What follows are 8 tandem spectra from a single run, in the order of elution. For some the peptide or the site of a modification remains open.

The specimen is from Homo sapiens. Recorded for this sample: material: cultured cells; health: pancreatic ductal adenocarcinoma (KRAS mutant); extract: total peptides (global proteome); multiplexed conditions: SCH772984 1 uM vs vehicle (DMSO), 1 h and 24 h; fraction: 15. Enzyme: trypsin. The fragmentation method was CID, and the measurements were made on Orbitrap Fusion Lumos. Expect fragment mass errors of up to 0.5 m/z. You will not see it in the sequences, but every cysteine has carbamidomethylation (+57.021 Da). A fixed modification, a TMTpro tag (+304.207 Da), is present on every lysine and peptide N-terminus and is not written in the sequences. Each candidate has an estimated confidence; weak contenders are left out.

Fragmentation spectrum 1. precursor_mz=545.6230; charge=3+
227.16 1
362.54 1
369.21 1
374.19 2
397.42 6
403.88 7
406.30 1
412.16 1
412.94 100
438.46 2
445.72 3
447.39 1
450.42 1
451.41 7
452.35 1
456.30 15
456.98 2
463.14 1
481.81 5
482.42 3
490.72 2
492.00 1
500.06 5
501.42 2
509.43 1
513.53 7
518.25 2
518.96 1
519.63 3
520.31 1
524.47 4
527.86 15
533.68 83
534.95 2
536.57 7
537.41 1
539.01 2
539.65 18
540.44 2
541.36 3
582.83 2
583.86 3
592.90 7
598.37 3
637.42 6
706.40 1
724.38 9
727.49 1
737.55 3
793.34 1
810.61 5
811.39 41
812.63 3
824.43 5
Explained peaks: 412.94 (y4^2) | 811.39 (b6) | 539.65 (prec-H2O^3) | 456.30 (y5^2) | 724.38 (b5) | 451.41 (y1) | 592.90 (b9^2) | 637.42 (b4) | 824.43 (y4) | 598.37 (y2) | 445.72 (b7-H2O^2) | 583.86 (b9-H2O^2) | 452.35 (y1+i)
Proposed sequence: SSSASSPEM(ox)K
Estimated probability: 0.99
Runners-up: none in contention
Mods: oxidation on M9; Calculated mass: 1633.8478 Da; Precursor mass error: -0.4 ppm; Explained intensity: 52%; Bonds covered: 5 of 9; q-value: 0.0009; Taxon: Homo sapiens; Measured neutral mass: 1633.847 Da; Residues the ladder does not order: S1-A4, P7-E8

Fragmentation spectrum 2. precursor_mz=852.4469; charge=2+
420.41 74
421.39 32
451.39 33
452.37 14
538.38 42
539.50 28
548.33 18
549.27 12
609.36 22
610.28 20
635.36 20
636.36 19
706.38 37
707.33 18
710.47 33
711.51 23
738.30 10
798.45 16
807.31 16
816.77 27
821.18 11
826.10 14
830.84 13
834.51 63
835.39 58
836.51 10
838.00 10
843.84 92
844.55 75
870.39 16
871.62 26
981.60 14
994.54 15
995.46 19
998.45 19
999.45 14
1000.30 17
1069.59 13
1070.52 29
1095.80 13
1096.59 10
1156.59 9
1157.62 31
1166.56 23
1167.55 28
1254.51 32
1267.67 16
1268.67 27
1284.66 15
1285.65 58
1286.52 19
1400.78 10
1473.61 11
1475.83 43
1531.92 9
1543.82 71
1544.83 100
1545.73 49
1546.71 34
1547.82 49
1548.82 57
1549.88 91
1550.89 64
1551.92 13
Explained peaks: 843.84 (prec-H2O^2) | 420.41 (b1) | 834.51 (b5) | 538.38 (y2) | 706.38 (b4) | 710.47 (y4) | 451.39 (y1) | 1166.56 (b8) | 609.36 (y3) | 635.36 (b3) | 998.45 (y6) | 548.33 (b2) | 707.33 (b4+i) | 1267.67 (y9-NH3) | 870.39 (y5) | 994.54 (b6) | 1284.66 (y9) | 999.45 (y6+i) | 981.60 (y6-NH3) | 1069.59 (y7) | 1156.59 (y8)
Proposed sequence: DQSAQCTASK
Estimated probability: 0.99
Runners-up: none in contention
Mods: only the fixed ones; Calculated mass: 1702.8805 Da; Precursor mass error: -0.8 ppm; Explained intensity: 32%; Bonds covered: 9 of 9; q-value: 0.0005; Taxon: Homo sapiens; Measured neutral mass: 1702.879 Da; Residues the ladder does not order: none

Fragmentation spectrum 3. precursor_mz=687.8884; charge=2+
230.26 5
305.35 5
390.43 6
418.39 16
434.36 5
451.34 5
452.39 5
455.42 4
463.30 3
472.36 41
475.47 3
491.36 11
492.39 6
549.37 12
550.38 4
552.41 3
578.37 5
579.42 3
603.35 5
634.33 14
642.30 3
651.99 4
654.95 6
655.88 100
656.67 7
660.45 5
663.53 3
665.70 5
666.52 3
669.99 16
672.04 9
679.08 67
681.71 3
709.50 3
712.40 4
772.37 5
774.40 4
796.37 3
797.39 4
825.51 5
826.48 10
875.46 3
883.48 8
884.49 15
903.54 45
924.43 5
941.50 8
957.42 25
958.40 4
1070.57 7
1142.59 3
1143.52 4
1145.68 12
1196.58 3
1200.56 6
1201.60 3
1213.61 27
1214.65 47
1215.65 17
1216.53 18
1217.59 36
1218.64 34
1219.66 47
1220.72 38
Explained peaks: 679.08 (prec-H2O^2) | 903.54 (b6) | 472.36 (y4) | 957.42 (y9) | 418.39 (b1) | 883.48 (y8-NH3) | 1070.57 (b8-NH3) | 390.43 (a1) | 1200.56 (b9) | 603.35 (b3) | 772.37 (y7) | 660.45 (b4) | 774.40 (b5) | 455.42 (y4-NH3) | 958.40 (y9+i) | 1201.60 (b9+i) | 642.30 (b4-H2O) | 475.47 (b2)
Proposed sequence: IGQGNEPSIR
Estimated probability: 0.99
Runners-up: none in contention
Mods: only the fixed ones; Calculated mass: 1373.7588 Da; Precursor mass error: +2.5 ppm; Explained intensity: 30%; Bonds covered: 7 of 9; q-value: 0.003; Taxon: Homo sapiens; Measured neutral mass: 1373.762 Da; Residues the ladder does not order: P7-I9

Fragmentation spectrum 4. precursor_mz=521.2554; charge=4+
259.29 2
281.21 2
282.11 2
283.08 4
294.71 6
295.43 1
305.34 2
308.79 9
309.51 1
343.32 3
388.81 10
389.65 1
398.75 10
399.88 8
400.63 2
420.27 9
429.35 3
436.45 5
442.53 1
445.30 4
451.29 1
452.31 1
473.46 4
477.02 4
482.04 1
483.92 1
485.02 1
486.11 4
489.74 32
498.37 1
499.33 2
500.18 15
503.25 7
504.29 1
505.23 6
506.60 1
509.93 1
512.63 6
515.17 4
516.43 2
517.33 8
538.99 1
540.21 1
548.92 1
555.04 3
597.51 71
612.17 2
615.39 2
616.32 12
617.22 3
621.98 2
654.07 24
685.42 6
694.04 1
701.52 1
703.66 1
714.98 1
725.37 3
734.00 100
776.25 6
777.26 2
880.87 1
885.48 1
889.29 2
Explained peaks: 734.00 (y11^2) | 597.51 (y9^2) | 489.74 (y11^3) | 654.07 (y10^2) | 616.32 (b3) | 398.75 (y9^3) | 388.81 (b4^2) | 308.79 (b3^2) | 420.27 (b1) | 517.33 (b2) | 776.25 (b4) | 617.22 (b3+i) | 777.26 (b4+i)
Proposed sequence: DPVCLPCDHVHCLR
Estimated probability: 0.90
Runners-up: none in contention
Mods: only the fixed ones; Calculated mass: 2080.9930 Da; Precursor mass error: -0.2 ppm; Explained intensity: 67%; Bonds covered: 5 of 13; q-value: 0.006; Taxon: Homo sapiens; Measured neutral mass: 2080.992 Da; Residues the ladder does not order: P6-R14

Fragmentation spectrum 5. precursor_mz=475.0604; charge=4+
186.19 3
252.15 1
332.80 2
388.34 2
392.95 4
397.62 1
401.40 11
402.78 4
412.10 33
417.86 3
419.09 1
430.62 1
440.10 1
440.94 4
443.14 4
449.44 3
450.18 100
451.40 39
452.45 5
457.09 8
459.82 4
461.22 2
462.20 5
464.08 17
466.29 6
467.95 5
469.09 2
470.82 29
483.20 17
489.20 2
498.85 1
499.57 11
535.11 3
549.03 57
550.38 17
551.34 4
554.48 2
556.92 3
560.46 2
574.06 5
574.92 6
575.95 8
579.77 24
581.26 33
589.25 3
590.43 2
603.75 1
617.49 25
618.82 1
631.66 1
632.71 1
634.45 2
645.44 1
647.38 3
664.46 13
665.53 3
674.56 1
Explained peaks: 450.18 (b6^3) | 549.03 (b4^2) | 412.10 (b5^3) | 581.26 (y7^2) | 470.82 (prec-H2O^4) | 617.49 (b5^2) | 483.20 (b7^3) | 550.38 (y2) | 664.46 (y3) | 401.40 (y4^2) | 499.57 (b3^2) | 551.34 (y2+i) | 665.53 (y3+i) | 647.38 (y3-NH3)
Proposed sequence: KFLVHNVK
Estimated probability: 0.99
Runners-up: none in contention
Mods: only the fixed ones; Calculated mass: 1896.2131 Da; Precursor mass error: -0.3 ppm; Explained intensity: 65%; Bonds covered: 6 of 7; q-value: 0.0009; Taxon: Homo sapiens; Measured neutral mass: 1896.212 Da; Residues the ladder does not order: F2-L3

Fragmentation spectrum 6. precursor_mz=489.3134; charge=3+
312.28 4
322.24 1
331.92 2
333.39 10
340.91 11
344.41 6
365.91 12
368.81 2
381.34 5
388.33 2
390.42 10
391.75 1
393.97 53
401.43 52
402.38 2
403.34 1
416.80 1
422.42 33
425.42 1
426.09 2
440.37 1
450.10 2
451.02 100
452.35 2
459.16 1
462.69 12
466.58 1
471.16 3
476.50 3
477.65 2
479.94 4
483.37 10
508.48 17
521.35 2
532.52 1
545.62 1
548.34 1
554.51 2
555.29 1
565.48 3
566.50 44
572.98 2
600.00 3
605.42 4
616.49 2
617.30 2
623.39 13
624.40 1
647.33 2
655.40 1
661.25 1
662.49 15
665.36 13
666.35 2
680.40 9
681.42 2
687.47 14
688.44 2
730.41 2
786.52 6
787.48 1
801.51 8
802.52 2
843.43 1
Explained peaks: 451.02 (b6^2) | 401.43 (b5^2) | 566.50 (y2) | 508.48 (b7^2) | 665.36 (y3) | 365.91 (b4^2) | 483.37 (prec-H2O^3) | 333.39 (y3^2) | 801.51 (b5) | 617.30 (b3) | 368.81 (y4^2) | 802.52 (b5+i) | 666.35 (y3+i)
Proposed sequence: VVNLAVDK
Estimated probability: 0.65
Runners-up: other, 0.35
Measured neutral mass: 1464.918 Da

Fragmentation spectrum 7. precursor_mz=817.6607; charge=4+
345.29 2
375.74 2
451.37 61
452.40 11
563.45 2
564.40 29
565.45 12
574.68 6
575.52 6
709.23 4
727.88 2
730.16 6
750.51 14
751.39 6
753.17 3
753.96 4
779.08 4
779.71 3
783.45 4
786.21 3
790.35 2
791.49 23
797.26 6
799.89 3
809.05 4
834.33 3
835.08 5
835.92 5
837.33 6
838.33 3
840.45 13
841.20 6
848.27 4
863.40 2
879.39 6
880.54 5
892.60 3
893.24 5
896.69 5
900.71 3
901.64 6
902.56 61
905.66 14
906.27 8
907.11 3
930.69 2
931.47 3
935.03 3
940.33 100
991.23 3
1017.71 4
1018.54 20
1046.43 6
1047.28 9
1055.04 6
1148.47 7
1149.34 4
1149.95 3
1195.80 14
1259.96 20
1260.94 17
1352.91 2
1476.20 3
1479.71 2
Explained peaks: 451.37 (y1) | 564.40 (y2) | 1259.96 (b21^2) | 750.51 (y3) | 905.66 (b14^2) | 565.45 (y2+i) | 452.40 (y1+i) | 1148.47 (b8) | 1046.43 (b17^2) | 751.39 (y3+i) | 837.33 (b5) | 1149.34 (b8+i) | 838.33 (b5+i) | 375.74 (y3^2)
Proposed sequence: DDGNMPDVPSHPQDPQGPSLEWLK
Estimated probability: 0.99
Runners-up: none in contention
Mods: only the fixed ones; Calculated mass: 3266.6163 Da; Precursor mass error: -0.8 ppm; Explained intensity: 31%; Bonds covered: 7 of 23; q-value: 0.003; Taxon: Homo sapiens; Measured neutral mass: 3266.614 Da; Residues the ladder does not order: D1-M5, P6-V8, P9-D14, P15-G17, P18-E21

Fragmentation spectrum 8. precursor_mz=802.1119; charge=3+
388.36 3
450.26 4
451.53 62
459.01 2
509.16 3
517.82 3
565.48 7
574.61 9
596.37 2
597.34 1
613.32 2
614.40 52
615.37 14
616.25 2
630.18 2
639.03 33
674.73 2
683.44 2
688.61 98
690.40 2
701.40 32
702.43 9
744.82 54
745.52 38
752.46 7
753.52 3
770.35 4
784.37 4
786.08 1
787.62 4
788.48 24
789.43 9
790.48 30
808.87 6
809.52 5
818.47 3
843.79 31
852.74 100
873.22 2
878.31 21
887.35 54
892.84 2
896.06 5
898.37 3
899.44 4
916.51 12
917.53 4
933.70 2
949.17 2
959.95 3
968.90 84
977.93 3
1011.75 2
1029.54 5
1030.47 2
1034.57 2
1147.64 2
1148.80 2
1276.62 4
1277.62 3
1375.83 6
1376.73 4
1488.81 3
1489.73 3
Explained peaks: 852.74 (b13^2) | 688.61 (b10^2) | 451.53 (y1) | 744.82 (b11^2) | 614.40 (y2) | 639.03 (b9^2) | 701.40 (y3) | 843.79 (b13-H2O^2) | 790.48 (a5) | 788.48 (y4) | 615.37 (y2+i) | 916.51 (y5) | 702.43 (y3+i) | 574.61 (b8^2) | 789.43 (y4+i) | 808.87 (b12^2) | 1375.83 (b10) | 1029.54 (y6) | 896.06 (b14^2) | 899.44 (y5-NH3) | 1376.73 (b10+i) | 1276.62 (b9) | 917.53 (y5+i) | 1277.62 (b9+i) | 1489.73 (b11+i) | 818.47 (b5) | 1488.81 (b11) | 596.37 (y2-H2O) | 683.44 (y3-H2O) | 690.40 (b4) | 949.17 (y14-H2O^2) | 1147.64 (b8) | 1034.57 (b7) | 1030.47 (y6+i) | 1148.80 (b8+i)
Proposed sequence: NASLQDTLEVLQSSYK
Estimated probability: 0.99
Runners-up: none in contention
Mods: only the fixed ones; Calculated mass: 2403.3143 Da; Precursor mass error: -0.2 ppm; Explained intensity: 70%; Bonds covered: 11 of 15; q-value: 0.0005; Taxon: Homo sapiens; Measured neutral mass: 2403.314 Da; Residues the ladder does not order: N1-L4, D6-T7